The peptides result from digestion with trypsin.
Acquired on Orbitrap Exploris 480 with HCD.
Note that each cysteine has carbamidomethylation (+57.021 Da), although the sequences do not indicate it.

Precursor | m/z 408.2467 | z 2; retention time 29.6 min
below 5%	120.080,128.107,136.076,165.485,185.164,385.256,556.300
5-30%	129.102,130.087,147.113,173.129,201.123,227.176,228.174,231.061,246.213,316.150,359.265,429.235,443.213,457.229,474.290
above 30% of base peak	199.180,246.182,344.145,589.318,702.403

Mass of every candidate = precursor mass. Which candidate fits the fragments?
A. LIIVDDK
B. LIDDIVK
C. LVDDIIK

B, peptide LIDDIVK. Tally of matched b and y ions: 4 for A, 8 for B and 4 for C.

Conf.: confident
Explained peaks:
y1-H2O 129.102
y1-NH3 130.087
y1 147.113
a2 199.180
b2 227.176
DD internal 231.061
y2 246.182
IDD internal 344.145
y3 359.265
a4 429.235
DDIV internal 443.213
b4 457.229
y4 474.290
y5 589.318
y6 702.403